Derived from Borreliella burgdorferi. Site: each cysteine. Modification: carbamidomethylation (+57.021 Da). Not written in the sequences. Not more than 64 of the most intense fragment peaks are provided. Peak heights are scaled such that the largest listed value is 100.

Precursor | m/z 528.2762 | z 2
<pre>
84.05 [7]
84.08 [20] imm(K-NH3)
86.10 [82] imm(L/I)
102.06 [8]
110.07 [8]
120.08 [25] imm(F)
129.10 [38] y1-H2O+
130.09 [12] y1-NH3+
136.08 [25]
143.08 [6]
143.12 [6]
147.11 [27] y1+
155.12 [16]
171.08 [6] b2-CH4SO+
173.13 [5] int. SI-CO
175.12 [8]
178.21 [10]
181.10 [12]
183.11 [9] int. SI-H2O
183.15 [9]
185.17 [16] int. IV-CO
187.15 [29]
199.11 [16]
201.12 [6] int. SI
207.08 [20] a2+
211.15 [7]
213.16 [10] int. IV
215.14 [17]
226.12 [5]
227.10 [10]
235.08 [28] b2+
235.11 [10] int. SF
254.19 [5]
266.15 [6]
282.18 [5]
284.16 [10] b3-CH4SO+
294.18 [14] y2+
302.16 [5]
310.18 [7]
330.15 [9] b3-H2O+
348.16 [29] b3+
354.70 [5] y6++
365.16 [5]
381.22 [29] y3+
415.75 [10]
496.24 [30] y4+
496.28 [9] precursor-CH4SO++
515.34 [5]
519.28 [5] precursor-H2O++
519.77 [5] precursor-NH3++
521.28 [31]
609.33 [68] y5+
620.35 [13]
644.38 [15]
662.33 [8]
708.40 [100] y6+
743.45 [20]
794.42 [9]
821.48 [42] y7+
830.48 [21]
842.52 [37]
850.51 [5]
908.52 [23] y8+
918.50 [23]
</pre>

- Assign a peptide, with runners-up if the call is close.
  M[Oxidation]SIVIDSFK
Probability correct: 0.99
Other contenders: none

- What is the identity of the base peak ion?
  m/z 708.40, ion y6+, the last 6 residues (VIDSFK), charge 1+.

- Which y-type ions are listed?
  y1, y2, y3, y4, y5, y6, y7 and y8.

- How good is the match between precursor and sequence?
  The calculated m/z is 528.2757, so the error is +0.9 ppm.